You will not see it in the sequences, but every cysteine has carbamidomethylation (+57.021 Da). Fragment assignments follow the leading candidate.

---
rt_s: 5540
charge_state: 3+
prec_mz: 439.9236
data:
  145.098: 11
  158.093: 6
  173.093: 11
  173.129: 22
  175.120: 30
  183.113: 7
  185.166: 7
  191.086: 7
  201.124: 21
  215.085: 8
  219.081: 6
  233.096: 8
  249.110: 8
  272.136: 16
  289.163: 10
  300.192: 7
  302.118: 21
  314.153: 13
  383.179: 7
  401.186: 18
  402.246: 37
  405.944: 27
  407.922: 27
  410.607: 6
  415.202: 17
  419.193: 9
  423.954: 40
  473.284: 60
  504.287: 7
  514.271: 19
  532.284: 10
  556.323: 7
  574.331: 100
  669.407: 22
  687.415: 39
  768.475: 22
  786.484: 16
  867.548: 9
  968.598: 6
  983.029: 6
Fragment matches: [(175.120, "y1"), (289.163, "y2"), (402.246, "y3"), (473.284, "y4"), (574.331, "y5"), (687.415, "y6"), (786.484, "y7"), (201.124, "b2"), (532.284, "b5"), (158.093, "y1-NH3"), (272.136, "y2-NH3"), (556.323, "y5-H2O"), (669.407, "y6-H2O"), (768.475, "y7-H2O"), (867.548, "y8-H2O"), (968.598, "y9-H2O"), (183.113, "b2-H2O"), (314.153, "b3-H2O"), (415.202, "b4-H2O"), (514.271, "b5-H2O"), (173.129, "a2"), (504.287, "a5"), (145.098, "int. TA-CO"), (173.093, "int. TA"), (191.086, "int. SM-CO"), (215.085, "int. MT-H2O"), (219.081, "int. SM"), (233.096, "int. MT"), (300.192, "int. TVV")]
Proposed peptides:
1) LSMTVVLTALNR (99%)
Chemical formula: C57H104N16O17S; Calculated monoisotopic mass: 1316.7486 Da; Explained intensity: 76%; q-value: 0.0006; Source protein: Phytoene dehydrogenase (PDS, Q6J213); Position in protein: 257-268; Organism: Chlamydomonas reinhardtii; Residues whose order the peaks leave open: L1-S2, M3-V5

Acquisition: The specimen is from Chlamydomonas reinhardtii. The protein sample was treated with trypsin for digestion. Tandem mass spectra were obtained on Orbitrap Exploris 480.